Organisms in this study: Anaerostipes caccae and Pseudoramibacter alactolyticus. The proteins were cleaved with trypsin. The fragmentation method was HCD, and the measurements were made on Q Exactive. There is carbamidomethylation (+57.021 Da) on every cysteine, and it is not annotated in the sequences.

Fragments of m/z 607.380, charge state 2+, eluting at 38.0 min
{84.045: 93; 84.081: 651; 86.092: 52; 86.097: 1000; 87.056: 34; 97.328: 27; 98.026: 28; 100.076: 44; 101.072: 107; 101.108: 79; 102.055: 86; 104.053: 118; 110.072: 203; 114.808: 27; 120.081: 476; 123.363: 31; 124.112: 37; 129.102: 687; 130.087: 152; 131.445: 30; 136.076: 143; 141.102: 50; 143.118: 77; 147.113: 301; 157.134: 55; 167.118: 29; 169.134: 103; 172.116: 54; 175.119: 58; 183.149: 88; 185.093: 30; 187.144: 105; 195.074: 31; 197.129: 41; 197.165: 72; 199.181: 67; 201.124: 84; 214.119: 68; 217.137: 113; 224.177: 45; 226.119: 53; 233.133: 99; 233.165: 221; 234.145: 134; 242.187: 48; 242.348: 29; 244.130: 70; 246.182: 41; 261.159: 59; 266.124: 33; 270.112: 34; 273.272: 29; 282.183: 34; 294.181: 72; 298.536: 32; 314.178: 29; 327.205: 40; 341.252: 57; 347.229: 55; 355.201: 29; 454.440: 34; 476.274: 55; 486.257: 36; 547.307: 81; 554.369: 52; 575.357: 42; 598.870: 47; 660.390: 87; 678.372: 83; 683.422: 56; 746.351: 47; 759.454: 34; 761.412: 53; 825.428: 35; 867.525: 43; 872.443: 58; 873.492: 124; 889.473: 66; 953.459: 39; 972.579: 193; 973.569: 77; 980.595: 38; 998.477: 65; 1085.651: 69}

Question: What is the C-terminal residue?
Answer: K, that is, lysine.

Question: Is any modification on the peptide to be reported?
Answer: No, none to report.

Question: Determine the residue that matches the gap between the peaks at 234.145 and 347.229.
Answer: Gap 113.084: leucine or isoleucine (L/I), residue mass 113.084.

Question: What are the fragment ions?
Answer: 84.045: imm. E-H2O | 84.081: imm. K-NH3 | 86.097: imm. L/I | 87.056: imm. N | 101.108: a1 | 102.055: imm. E | 129.102: y1-H2O | 130.087: y1-NH3 | 147.113: y1 | 224.177: b2-H2O | 234.145: y2 | 242.187: b2 | 327.205: int. LVN | 341.252: b3 | 347.229: y3 | 476.274: y4 | 547.307: y5 | 554.369: b5 | 598.870: precursor-NH3++ | 660.390: y6 | 759.454: y7 | 867.525: b8 | 873.492: y8 | 972.579: y9 | 980.595: b9 | 1085.651: y10

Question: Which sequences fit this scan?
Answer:
1. KLVNVIAELSK, 0.99